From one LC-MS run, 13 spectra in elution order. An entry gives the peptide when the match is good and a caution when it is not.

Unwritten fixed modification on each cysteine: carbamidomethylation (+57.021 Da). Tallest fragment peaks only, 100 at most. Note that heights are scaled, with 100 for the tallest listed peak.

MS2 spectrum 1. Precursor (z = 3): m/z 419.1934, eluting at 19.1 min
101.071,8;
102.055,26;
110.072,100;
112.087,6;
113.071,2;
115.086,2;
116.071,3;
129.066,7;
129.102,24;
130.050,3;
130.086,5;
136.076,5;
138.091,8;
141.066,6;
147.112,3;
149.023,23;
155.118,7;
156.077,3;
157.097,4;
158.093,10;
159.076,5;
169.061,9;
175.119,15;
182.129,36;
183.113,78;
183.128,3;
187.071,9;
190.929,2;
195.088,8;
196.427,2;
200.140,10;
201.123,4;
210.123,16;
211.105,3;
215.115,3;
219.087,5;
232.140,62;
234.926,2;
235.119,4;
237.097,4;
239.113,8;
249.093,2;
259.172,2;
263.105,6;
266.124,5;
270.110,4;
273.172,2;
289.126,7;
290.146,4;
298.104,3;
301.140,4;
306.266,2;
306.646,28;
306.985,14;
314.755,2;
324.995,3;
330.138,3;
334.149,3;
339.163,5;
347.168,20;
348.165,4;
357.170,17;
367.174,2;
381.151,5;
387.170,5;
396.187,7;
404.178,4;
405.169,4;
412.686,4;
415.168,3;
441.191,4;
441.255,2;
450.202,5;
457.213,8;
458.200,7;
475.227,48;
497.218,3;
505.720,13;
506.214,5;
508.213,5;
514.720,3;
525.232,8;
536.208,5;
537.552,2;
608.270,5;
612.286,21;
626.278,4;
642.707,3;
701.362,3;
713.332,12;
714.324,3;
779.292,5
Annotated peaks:
| m/z | ion |
|---|---|
| 175.12 | y1 +R |
| 232.14 | y2 +G |
| 347.17 | y3 +D |
| 475.23 | y4 +Q |
| 612.29 | y5 +H |
| 306.65 | y5++ |
| 713.33 | y6 +T |
| 450.20 | y8++ +GE |
| 514.72 | y9++ +E |
| 158.09 | y1-NH3 |
| 215.12 | y2-NH3 |
| 330.14 | y3-NH3 |
| 457.21 | y4-H2O |
| 458.20 | y4-NH3 |
| 348.17 | y6-H2O++ |
| 412.69 | y7-H2O++ |
| 505.72 | y9-H2O++ |
| 506.21 | y9-NH3++ |
| 210.12 | b2-H2O |
| 211.11 | b2-NH3 |
| 339.16 | b3-H2O |
| 396.19 | b4-H2O |
| 525.23 | b5-H2O |
| 626.28 | b6-H2O |
| 101.07 | a1 |
| 200.14 | a2 |
| 159.08 | int(EG-CO) |
| 169.06 | int(EG-H2O) |
| 187.07 | int(EG) |
| 239.11 | int(TH) |
| 266.12 | int(HQ) |
| 367.17 | int(THQ) |
| 381.15 | int(HQD) |
| 102.06 | immonium E |
| 110.07 | immonium H |
| 112.09 | immonium R-NH3 |
Candidate: QVEGETHQDGR - near certain

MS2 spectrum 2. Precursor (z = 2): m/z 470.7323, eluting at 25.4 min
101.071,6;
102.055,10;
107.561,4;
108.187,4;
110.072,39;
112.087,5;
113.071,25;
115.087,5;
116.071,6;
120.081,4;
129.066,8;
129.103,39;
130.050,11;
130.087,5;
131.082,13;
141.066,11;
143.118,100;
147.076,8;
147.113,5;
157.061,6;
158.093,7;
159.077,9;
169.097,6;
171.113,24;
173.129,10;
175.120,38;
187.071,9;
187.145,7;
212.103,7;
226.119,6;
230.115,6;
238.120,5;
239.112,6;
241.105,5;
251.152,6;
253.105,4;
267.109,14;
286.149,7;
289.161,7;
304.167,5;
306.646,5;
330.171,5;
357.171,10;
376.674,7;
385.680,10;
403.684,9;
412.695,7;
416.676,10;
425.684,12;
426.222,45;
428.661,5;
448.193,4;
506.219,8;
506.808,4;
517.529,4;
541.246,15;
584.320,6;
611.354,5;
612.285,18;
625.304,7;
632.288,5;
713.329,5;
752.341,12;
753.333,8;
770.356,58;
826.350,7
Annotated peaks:
| m/z | ion |
|---|---|
| 175.12 | y1 +R |
| 289.16 | y2 +N |
| 426.22 | y3 +H |
| 541.25 | y4 +D |
| 612.29 | y5 +A |
| 306.65 | y5++ |
| 713.33 | y6 +T |
| 357.17 | y6++ |
| 770.36 | y7 +G |
| 385.68 | y7++ |
| 171.11 | b2 +AV |
| 158.09 | y1-NH3 |
| 752.34 | y7-H2O |
| 753.33 | y7-NH3 |
| 376.67 | y7-H2O++ |
| 143.12 | a2 |
| 131.08 | int(GT-CO) |
| 141.07 | int(GT-H2O) |
| 159.08 | int(GT) |
| 187.07 | int(AD) |
| 212.10 | int(GTA-H2O) |
| 230.12 | int(GTA) |
| 110.07 | immonium H |
| 112.09 | immonium R-NH3 |
Candidate: AVGTADHNR - near certain

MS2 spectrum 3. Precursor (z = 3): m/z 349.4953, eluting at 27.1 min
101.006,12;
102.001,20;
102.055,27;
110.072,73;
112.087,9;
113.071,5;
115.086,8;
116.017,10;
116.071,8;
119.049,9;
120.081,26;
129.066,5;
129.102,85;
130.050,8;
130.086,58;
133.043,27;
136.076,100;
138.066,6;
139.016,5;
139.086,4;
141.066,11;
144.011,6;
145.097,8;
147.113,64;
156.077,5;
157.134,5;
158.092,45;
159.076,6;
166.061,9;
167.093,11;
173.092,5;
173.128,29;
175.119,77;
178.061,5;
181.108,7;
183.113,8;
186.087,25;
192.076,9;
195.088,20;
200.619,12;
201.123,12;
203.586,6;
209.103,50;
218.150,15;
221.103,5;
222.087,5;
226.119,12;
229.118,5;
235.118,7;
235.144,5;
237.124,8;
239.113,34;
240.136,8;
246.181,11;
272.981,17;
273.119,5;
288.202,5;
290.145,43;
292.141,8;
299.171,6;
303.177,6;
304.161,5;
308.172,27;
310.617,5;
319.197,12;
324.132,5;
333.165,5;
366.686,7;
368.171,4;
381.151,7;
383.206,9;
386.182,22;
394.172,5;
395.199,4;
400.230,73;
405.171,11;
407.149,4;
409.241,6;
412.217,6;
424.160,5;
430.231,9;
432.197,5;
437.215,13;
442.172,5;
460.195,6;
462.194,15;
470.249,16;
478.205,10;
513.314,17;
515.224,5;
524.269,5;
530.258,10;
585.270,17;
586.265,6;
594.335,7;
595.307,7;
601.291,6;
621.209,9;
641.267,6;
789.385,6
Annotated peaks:
| m/z | ion |
|---|---|
| 147.11 | y1 +K |
| 246.18 | y2 +V |
| 409.24 | y3 +Y |
| 524.27 | y4 +D |
| 595.31 | y5 +A |
| 366.69 | y6++ +H |
| 789.39 | y7 +G |
| 395.20 | y7++ |
| 129.10 | y1-H2O |
| 130.09 | y1-NH3 |
| 310.62 | b6-H2O++ |
| 133.04 | a1 |
| 292.14 | int(PGH) |
| 324.13 | int(HAD) |
| 381.15 | int(GHAD) |
| 478.21 | int(PGHAD) |
| 641.27 | int(PGHADY) |
| 110.07 | immonium H |
| 136.08 | immonium Y |
Candidate: CPGHADYVK - very likely

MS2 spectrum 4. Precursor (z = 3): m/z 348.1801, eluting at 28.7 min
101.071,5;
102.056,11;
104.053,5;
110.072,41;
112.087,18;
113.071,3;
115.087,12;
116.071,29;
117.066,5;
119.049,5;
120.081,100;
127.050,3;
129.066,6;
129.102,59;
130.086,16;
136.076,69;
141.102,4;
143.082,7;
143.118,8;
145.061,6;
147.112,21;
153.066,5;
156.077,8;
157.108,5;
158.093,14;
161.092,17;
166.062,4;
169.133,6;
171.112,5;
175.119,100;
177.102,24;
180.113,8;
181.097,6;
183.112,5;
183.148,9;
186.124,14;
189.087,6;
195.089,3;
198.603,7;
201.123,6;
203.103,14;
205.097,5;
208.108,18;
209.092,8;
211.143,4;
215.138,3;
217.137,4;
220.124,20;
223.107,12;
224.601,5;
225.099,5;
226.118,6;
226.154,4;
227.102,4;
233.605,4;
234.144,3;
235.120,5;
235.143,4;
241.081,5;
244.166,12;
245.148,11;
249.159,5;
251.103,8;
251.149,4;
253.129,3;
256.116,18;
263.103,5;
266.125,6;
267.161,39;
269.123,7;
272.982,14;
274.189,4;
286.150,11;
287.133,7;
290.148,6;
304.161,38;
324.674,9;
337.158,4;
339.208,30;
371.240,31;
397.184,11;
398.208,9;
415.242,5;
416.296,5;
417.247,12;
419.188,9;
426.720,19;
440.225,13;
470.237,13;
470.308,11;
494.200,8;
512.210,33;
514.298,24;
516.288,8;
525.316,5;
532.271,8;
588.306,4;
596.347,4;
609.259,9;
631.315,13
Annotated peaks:
| m/z | ion |
|---|---|
| 175.12 | y1 +R |
| 267.16 | y4++ +TTR |
| 324.67 | y5++ +D |
| 398.21 | y6++ +F |
| 426.72 | y7++ +G |
| 470.24 | y8++ +S |
| 189.09 | b2 +TS |
| 157.11 | y1-H2O |
| 158.09 | y1-NH3 |
| 415.24 | y3-NH3 |
| 516.29 | y4-NH3 |
| 631.32 | y5-NH3 |
| 161.09 | a2 |
| 112.09 | immonium R-NH3 |
| 120.08 | immonium F |
Candidate: TSGFDTTRR as its M+2 isotope - very likely

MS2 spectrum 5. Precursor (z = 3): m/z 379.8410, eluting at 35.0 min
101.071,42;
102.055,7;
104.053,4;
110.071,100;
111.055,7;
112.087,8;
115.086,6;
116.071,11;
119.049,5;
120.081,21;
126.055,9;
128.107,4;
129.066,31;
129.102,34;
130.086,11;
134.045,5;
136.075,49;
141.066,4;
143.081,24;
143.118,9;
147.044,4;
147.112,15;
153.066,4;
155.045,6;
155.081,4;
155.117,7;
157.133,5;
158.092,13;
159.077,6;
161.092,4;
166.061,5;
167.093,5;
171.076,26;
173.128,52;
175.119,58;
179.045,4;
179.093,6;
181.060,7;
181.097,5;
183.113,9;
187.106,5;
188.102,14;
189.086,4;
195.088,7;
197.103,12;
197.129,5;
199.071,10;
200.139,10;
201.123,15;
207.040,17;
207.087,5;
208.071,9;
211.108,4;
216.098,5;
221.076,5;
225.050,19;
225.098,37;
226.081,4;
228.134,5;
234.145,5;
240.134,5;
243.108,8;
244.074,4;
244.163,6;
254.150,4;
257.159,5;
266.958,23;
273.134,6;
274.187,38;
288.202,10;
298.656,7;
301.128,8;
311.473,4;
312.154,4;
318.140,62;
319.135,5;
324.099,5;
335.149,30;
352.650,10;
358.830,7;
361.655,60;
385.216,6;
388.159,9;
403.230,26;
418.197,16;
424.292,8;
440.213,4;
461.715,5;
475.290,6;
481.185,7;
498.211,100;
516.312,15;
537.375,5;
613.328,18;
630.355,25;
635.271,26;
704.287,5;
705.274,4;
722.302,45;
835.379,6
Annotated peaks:
| m/z | ion |
|---|---|
| 175.12 | y1 +R |
| 335.15 | y2 +C |
| 498.21 | y3 +Y |
| 635.27 | y4 +H |
| 318.14 | y4++ |
| 722.30 | y5 +S |
| 361.66 | y5++ |
| 835.38 | y6 +L |
| 418.20 | y6++ |
| 461.72 | y7++ +S |
| 216.10 | b2 +NT |
| 158.09 | y1-NH3 |
| 481.19 | y3-NH3 |
| 704.29 | y5-H2O |
| 705.27 | y5-NH3 |
| 352.65 | y5-H2O++ |
| 199.07 | b2-NH3 |
| 188.10 | a2 |
| 161.09 | int(TS-CO) |
| 171.08 | int(TS-H2O) |
| 173.13 | int(SL-CO) |
| 183.11 | int(SL-H2O) |
| 189.09 | int(TS) |
| 197.10 | int(SH-CO) |
| 201.12 | int(SL) |
| 207.09 | int(SH-H2O) |
| 225.10 | int(SH) |
| 273.13 | int(HY-CO) |
| 301.13 | int(HY) |
| 324.10 | int(YC) |
| 388.16 | int(SHY) |
| 110.07 | immonium H |
| 112.09 | immonium R-NH3 |
| 136.08 | immonium Y |
Candidate: NTSLSHYCR - near certain

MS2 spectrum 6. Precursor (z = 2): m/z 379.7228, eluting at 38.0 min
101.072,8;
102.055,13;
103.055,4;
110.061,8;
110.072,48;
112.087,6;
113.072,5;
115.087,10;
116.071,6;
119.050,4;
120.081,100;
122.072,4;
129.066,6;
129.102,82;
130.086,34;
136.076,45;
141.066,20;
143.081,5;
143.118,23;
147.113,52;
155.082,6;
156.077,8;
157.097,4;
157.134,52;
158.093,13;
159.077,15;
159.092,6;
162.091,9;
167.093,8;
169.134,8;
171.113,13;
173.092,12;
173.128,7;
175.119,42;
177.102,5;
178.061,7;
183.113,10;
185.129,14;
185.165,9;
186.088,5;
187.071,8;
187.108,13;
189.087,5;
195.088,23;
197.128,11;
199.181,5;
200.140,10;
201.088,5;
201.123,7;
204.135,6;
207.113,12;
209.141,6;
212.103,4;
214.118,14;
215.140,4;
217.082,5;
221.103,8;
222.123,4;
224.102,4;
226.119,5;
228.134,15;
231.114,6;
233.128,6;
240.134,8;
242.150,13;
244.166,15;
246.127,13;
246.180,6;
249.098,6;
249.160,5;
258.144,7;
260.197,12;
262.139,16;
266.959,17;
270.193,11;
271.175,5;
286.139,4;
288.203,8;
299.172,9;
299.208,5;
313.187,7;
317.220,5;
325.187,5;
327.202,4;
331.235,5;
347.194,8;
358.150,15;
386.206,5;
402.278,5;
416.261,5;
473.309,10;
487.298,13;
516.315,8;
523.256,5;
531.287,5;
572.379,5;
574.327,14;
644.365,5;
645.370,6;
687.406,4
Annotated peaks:
| m/z | ion |
|---|---|
| 147.11 | y1 +K |
| 260.20 | y2 +I |
| 331.24 | y3 +A |
| 473.31 | y5 +AA |
| 572.38 | y6 +V |
| 687.41 | y7 +D |
| 187.07 | b2 +AD |
| 286.14 | b3 +V |
| 129.10 | y1-H2O |
| 130.09 | y1-NH3 |
| 159.08 | a2 |
| 258.14 | a3 |
Candidate: ADVAAAIK - very likely

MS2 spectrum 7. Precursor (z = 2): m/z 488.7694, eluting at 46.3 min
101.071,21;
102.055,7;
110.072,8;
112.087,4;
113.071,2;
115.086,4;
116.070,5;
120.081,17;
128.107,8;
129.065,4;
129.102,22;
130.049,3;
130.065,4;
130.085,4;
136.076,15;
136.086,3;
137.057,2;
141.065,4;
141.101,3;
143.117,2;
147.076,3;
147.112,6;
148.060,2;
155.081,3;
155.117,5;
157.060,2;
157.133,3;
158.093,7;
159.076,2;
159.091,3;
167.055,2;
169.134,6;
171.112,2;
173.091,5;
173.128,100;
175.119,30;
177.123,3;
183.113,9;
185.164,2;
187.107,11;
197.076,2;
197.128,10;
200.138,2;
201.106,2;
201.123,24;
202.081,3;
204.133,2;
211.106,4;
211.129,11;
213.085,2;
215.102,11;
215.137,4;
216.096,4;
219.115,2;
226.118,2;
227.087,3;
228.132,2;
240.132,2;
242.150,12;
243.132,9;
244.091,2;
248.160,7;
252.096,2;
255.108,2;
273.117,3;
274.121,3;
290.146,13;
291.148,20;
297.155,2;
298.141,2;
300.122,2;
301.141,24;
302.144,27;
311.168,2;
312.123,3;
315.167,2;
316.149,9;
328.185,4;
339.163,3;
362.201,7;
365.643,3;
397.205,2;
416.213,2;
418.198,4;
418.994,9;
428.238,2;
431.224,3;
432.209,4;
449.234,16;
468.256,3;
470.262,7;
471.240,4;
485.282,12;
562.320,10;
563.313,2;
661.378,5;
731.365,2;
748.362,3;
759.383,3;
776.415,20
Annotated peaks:
| m/z | ion |
|---|---|
| 147.11 | y1 +K |
| 248.16 | y2 +T |
| 362.20 | y3 +N |
| 449.23 | y4 +S |
| 562.32 | y5 +L |
| 776.42 | y7 +DV |
| 201.12 | b2 +TV |
| 316.15 | b3 +D |
| 129.10 | y1-H2O |
| 130.09 | y1-NH3 |
| 431.22 | y4-H2O |
| 432.21 | y4-NH3 |
| 759.38 | y7-NH3 |
| 183.11 | b2-H2O |
| 298.14 | b3-H2O |
| 397.21 | b4-H2O |
| 173.13 | a2 |
| 297.16 | int(LSN-H2O) |
| 315.17 | int(LSN) |
| 328.19 | int(DVL) |
| 416.21 | int(LSNT) |
Candidate: TVDVLSNTK - near certain

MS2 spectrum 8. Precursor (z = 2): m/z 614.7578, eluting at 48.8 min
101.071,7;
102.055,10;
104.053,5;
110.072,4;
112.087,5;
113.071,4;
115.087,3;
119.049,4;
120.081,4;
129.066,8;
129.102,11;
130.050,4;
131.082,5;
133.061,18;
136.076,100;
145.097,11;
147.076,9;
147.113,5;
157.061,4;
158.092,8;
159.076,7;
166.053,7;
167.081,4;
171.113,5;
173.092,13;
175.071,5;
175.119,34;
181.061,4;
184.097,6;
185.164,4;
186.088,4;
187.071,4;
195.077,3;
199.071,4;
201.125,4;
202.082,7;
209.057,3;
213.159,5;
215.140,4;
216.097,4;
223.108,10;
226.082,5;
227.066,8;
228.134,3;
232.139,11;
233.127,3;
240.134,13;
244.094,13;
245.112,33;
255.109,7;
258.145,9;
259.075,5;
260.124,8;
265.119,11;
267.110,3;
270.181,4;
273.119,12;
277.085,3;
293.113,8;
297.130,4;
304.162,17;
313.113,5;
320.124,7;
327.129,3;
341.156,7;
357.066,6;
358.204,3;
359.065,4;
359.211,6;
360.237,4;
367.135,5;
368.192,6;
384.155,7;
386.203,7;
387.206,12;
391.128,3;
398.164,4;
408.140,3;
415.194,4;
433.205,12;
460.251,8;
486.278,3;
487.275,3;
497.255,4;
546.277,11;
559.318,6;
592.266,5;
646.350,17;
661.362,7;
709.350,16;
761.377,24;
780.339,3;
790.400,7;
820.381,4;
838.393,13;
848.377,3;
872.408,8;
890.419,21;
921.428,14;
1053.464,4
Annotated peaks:
| m/z | ion |
|---|---|
| 175.12 | y1 +R |
| 304.16 | y2 +E |
| 433.21 | y3 +E |
| 709.35 | y5 +YI |
| 838.39 | y6 +E |
| 244.09 | b2 +DQ |
| 391.13 | b3 +M[Oxidation] |
| 158.09 | y1-NH3 |
| 415.19 | y3-H2O |
| 820.38 | y6-H2O |
| 921.43 | y7-CH4SO |
| 226.08 | b2-H2O |
| 227.07 | b2-NH3 |
| 327.13 | b3-CH4SO |
| 216.10 | a2 |
| 101.07 | immonium Q |
| 102.06 | immonium E |
| 104.05 | immonium M |
| 112.09 | immonium R-NH3 |
| 136.08 | immonium Y |
Candidate: DQM[Oxidation]EYIEER - toss-up; DQM[Oxidation]EYLEER - toss-up
These differ only by I and L, which have the same mass.

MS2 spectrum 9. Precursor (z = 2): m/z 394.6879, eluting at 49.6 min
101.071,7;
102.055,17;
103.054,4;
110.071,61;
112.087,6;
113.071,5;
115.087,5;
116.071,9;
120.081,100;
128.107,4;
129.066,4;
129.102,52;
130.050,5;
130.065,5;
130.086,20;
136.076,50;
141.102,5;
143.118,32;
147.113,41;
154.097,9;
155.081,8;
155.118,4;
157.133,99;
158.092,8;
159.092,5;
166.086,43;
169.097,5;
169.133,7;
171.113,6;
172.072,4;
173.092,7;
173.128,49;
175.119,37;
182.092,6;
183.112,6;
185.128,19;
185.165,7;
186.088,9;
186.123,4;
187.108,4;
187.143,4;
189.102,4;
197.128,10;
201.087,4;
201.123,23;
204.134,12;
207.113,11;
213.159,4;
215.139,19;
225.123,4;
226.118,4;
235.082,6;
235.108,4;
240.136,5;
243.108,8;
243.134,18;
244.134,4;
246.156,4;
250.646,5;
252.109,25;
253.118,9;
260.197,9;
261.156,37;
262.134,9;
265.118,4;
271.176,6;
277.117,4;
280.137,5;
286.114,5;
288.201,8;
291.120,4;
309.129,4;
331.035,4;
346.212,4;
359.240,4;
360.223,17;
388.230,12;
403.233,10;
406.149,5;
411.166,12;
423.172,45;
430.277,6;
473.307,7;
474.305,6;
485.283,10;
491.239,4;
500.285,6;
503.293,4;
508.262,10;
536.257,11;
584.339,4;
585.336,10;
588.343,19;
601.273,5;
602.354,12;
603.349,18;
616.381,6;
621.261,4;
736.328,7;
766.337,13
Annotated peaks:
| m/z | ion |
|---|---|
| 166.09 | y1 +F |
| 253.12 | y2 +S |
| 252.11 | b2 +HN |
| 309.13 | b3 +G |
| 423.17 | b4 +N |
| 536.26 | b5 +I |
| 235.11 | y2-H2O |
| 235.08 | b2-NH3 |
| 291.12 | b3-H2O |
| 406.15 | b4-NH3 |
| 508.26 | a5 |
| 286.11 | int(NGN) |
| 110.07 | immonium H |
| 120.08 | immonium F |
Candidate: HNGNISF - toss-up

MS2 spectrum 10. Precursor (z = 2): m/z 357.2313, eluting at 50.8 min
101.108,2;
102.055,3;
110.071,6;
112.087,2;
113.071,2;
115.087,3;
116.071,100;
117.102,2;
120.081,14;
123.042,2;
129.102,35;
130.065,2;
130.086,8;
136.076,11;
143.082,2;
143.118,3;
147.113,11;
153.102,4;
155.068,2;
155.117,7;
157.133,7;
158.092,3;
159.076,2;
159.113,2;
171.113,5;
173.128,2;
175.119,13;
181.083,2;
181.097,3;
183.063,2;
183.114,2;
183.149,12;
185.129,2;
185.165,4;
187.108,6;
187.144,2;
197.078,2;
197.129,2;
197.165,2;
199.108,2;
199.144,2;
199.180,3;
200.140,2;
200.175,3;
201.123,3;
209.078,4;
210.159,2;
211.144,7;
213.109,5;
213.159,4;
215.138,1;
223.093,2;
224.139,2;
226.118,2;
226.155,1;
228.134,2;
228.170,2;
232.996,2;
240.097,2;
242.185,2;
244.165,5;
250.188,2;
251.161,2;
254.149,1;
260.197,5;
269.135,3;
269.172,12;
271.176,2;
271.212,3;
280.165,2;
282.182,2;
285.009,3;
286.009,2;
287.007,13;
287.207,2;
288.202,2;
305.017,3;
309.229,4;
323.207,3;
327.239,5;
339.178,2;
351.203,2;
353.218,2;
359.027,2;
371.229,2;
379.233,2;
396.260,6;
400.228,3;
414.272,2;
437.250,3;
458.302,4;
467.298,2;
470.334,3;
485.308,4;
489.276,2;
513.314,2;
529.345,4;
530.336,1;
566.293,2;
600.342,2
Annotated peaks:
| m/z | ion |
|---|---|
| 116.07 | y1 +P |
| 187.11 | y2 +A |
| 228.17 | b2 +KV |
| 327.24 | b3 +V |
| 210.16 | b2-H2O |
| 211.14 | b2-NH3 |
| 309.23 | b3-H2O |
| 101.11 | a1 |
| 200.18 | a2 |
| 371.23 | int(VISA) |
Candidate: KVVISAP - long shot; AAIPTIK - long shot
More than one peptide fits the precursor and some of the fragments.

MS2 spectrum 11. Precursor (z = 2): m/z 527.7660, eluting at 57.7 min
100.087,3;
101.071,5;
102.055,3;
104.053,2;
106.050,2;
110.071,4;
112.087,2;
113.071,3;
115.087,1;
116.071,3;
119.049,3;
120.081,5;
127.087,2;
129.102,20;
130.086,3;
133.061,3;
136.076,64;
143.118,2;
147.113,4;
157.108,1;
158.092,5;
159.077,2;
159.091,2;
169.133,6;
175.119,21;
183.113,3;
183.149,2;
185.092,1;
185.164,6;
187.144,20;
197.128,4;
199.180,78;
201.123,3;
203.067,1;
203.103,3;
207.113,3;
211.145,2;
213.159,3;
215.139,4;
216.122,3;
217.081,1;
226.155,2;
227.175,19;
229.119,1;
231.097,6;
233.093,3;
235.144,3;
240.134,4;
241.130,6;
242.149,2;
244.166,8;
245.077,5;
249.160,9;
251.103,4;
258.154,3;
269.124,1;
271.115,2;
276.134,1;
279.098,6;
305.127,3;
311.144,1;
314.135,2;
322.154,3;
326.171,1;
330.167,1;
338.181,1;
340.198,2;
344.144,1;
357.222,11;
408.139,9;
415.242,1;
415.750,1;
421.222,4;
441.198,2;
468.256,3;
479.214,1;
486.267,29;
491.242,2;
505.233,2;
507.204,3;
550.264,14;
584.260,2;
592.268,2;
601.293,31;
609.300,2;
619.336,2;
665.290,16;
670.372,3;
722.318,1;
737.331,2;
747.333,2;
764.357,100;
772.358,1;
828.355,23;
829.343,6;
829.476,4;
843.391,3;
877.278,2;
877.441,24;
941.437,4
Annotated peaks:
| m/z | ion |
|---|---|
| 175.12 | y1 +R |
| 322.15 | y2 +M[Oxidation] |
| 421.22 | y3 +V |
| 550.26 | y4 +E |
| 665.29 | y5 +D |
| 828.36 | y6 +Y |
| 941.44 | y7 +L |
| 227.18 | b2 +IL |
| 157.11 | y1-H2O |
| 158.09 | y1-NH3 |
| 258.15 | y2-CH4SO |
| 305.13 | y2-NH3 |
| 357.22 | y3-CH4SO |
| 486.27 | y4-CH4SO |
| 601.29 | y5-CH4SO |
| 764.36 | y6-CH4SO |
| 877.44 | y7-CH4SO |
| 199.18 | a2 |
| 344.14 | int(DEV) |
| 408.14 | int(YDE) |
| 507.20 | int(YDEV) |
| 102.06 | immonium E |
| 104.05 | immonium M |
| 112.09 | immonium R-NH3 |
| 136.08 | immonium Y |
Candidate: ILYDEVM[Oxidation]R - near certain

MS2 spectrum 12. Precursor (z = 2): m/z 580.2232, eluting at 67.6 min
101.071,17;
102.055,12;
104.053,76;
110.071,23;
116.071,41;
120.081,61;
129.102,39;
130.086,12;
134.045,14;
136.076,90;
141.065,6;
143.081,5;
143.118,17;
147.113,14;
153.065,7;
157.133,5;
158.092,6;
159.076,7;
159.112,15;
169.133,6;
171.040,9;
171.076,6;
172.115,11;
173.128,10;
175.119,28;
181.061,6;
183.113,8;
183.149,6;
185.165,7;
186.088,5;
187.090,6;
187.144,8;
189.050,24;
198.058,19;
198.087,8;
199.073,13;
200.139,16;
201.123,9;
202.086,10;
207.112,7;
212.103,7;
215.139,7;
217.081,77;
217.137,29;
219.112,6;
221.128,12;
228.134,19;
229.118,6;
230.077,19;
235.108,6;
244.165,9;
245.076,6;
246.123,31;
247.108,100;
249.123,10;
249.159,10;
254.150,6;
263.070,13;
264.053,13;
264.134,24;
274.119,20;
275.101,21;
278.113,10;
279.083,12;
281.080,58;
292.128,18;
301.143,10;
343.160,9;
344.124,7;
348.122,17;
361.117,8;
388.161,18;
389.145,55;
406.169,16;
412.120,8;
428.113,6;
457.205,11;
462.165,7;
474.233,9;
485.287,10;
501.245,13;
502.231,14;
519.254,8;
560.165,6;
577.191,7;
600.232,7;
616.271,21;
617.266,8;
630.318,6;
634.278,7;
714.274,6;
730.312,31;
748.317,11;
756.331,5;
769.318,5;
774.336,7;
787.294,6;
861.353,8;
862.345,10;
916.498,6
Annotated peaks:
| m/z | ion |
|---|---|
| 134.05 | y1 +D |
| 281.08 | y2 +M[Oxidation] |
| 412.12 | y3 +M |
| 292.13 | b2 +QY |
| 406.17 | b3 +N |
| 519.25 | b4 +L |
| 634.28 | b5 +D |
| 748.32 | b6 +N |
| 217.08 | y2-CH4SO |
| 263.07 | y2-H2O |
| 348.12 | y3-CH4SO |
| 462.17 | y4-CH4SO |
| 577.19 | y5-CH4SO |
| 274.12 | b2-H2O |
| 275.10 | b2-NH3 |
| 388.16 | b3-H2O |
| 389.15 | b3-NH3 |
| 501.25 | b4-H2O |
| 502.23 | b4-NH3 |
| 616.27 | b5-H2O |
| 617.27 | b5-NH3 |
| 730.31 | b6-H2O |
| 861.35 | b7-H2O |
| 862.35 | b7-NH3 |
| 101.07 | a1 |
| 264.13 | a2 |
| 343.16 | int(NLD) |
| 361.12 | int(DNM) |
| 457.21 | int(NLDN) |
| 104.05 | immonium M |
| 136.08 | immonium Y |
Candidate: QYNLDNMM[Oxidation]D - near certain

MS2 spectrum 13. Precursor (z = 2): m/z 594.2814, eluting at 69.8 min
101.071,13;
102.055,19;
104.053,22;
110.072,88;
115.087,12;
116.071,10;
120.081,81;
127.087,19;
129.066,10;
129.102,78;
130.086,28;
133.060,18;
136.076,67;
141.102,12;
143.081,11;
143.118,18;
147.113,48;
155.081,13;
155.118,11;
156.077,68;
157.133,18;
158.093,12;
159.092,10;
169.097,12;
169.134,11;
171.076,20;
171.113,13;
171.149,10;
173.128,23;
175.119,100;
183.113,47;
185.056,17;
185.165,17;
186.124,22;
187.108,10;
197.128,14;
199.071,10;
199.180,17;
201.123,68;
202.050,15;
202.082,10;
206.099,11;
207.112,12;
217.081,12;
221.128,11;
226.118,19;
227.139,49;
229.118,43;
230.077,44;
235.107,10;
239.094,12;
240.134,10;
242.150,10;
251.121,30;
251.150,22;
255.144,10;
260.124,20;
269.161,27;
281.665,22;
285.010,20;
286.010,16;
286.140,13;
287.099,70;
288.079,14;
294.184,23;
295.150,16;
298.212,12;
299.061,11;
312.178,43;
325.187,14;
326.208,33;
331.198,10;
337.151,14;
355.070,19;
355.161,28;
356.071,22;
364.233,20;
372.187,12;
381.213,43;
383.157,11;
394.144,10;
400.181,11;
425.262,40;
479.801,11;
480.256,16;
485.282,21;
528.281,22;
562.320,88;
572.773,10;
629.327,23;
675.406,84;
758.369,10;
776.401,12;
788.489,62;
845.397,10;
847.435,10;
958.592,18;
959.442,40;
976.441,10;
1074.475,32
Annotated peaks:
| m/z | ion |
|---|---|
| 147.11 | y1 +K |
| 294.18 | y2 +F |
| 381.21 | y3 +S |
| 528.28 | y4 +F |
| 629.33 | y5 +T |
| 758.37 | y6 +E |
| 845.40 | y7 +S |
| 959.44 | y9 +GG |
| 1074.48 | y10 +D |
| 229.12 | b2 +ID |
| 286.14 | b3 +G |
| 129.10 | y1-H2O |
| 130.09 | y1-NH3 |
| 201.12 | a2 |
| 102.06 | immonium E |
| 120.08 | immonium F |
Candidate: IDGGSETFSFK - near certain

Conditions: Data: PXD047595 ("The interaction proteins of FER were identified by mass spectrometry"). The sample derives from Arabidopsis thaliana. Protease: trypsin. Instrument: Q Exactive Plus; fragmentation: HCD.